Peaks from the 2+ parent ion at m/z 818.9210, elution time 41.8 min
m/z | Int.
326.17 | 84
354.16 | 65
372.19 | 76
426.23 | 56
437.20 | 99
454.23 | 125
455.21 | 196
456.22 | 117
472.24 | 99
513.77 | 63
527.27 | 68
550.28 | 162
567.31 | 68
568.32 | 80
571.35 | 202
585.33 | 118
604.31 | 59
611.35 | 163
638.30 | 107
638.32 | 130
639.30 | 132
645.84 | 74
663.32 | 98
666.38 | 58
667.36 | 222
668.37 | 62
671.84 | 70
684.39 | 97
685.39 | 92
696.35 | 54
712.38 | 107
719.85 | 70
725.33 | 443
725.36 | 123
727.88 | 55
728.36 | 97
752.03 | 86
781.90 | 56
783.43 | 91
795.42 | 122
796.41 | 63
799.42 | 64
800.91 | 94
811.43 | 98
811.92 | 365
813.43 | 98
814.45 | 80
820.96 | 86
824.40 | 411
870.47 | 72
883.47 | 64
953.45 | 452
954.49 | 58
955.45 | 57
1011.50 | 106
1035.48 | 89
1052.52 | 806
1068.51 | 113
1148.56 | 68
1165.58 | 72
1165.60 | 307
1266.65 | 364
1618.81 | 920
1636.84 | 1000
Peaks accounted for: 638.30 is y5+; 725.33 is y6+ +S; 824.40 is y7+ +V; 953.45 is y8+ +E; 1052.52 is y9+ +V; 1165.60 is y10+ +L; 1266.65 is y11+ +T; 472.24 is b4+; 585.33 is b5+ +L; 684.39 is b6+ +V; 813.43 is b7+ +E; 1035.48 is y9-NH3+; 1148.56 is y10-NH3+; 354.16 is b3-NH3+; 454.23 is b4-H2O+; 455.21 is b4-NH3+; 567.31 is b5-H2O+; 666.38 is b6-H2O+; 667.36 is b6-NH3+; 795.42 is b7-H2O+; 796.41 is b7-NH3+; 1636.84 is precursor+
Peptide: QELTLVEVSPHNDR
Estimated probability: 99%
Other possibilities: -
Bonds covered: 7 of 13; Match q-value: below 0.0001; Order not shown by the fragments: Q1-L3, P10-R14

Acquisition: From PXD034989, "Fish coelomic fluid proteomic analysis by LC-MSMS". Peptides were generated by digestion with trypsin. What were the spectra measured on? timsTOF Pro.